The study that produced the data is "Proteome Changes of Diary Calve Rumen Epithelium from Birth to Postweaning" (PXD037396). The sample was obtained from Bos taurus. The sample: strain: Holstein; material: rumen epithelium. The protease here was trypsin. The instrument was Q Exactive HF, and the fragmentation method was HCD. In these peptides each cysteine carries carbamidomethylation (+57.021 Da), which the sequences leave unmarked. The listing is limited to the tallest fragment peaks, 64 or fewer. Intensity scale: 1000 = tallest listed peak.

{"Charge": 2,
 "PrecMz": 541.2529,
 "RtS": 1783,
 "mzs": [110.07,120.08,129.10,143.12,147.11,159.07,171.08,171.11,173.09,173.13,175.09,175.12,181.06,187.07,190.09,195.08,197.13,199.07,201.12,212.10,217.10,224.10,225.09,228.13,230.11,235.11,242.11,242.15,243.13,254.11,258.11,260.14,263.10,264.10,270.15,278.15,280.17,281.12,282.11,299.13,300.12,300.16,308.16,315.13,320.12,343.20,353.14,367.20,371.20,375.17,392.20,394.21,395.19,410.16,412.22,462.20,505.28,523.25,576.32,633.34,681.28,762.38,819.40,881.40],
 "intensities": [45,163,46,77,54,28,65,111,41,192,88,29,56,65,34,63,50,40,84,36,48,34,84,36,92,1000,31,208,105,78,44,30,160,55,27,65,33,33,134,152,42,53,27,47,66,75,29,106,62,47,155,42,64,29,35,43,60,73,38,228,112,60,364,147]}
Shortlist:
#1 DFGEGAINMK (99%)
Monoisotopic mass: 1080.4910 Da
Intensity explained: 51%
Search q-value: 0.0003
Protein: Desmoglein 3 (DSG3, E1BM91)
Position in protein: 765-774
Organism: Bos taurus
Observed mass: 1080.491 Da
Stretches of unproven order: D1-F2
Assignments:
mz,ion
120.08,imm F
129.10,y1-H2O+
147.11,y1+
187.07,GE internal
228.13,IN internal
235.11,a2+
242.15,GAI internal
258.11,EGA internal
263.10,b2+
278.15,y2+
315.13,GEGA internal
320.12,b3+
371.20,EGAI internal
375.17,y3-NH3+
392.20,y3+
505.28,y4+
576.32,y5+
633.34,y6+
762.38,y7+
819.40,y8+